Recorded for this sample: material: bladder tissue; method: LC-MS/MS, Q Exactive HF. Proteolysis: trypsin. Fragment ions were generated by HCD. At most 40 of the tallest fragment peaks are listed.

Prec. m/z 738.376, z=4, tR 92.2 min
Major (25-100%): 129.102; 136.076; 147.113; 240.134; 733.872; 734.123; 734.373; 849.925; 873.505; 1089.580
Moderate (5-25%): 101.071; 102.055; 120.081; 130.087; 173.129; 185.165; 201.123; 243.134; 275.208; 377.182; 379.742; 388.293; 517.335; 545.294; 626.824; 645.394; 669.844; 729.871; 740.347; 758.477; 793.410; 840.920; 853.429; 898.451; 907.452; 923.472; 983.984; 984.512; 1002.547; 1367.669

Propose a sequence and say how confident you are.
EKEELELLKEDVQDYSEDLQEIKK, almost certain, 99%

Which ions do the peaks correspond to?
m/z 147.113: y1+
m/z 275.208: y2+
m/z 388.293: y3+
m/z 517.335: y4+
m/z 645.394: y5+
m/z 758.477: y6+
m/z 379.742: y6++
m/z 873.505: y7+
m/z 1002.547: y8+
m/z 1089.580: y9+
m/z 545.294: y9++
m/z 626.824: y10++
m/z 1367.669: y11+
m/z 983.984: y16++
m/z 898.451: y22+++
m/z 849.925: b14++
m/z 129.102: y1-H2O+
m/z 130.087: y1-NH3+
m/z 240.134: b2-H2O+
m/z 740.347: b6-H2O+
m/z 853.429: b7-H2O+
m/z 669.844: b11-H2O++
m/z 840.920: b14-H2O++
m/z 102.055: a1+
m/z 733.872: parent-H2O++++
m/z 734.123: parent-NH3++++
m/z 243.134: EL internal
m/z 101.071: imm Q
m/z 136.076: imm Y
m/z 734.373: parent-NH3++++ isotope

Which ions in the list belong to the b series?
b14.

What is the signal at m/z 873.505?
At m/z 873.505 the ion is y7+, which denotes the last 7 residues (DLQEIKK), charge 1+.

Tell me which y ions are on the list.
y1, y2, y3, y4, y5, y6, y7, y8, y9, y10, y11, y16 and y22.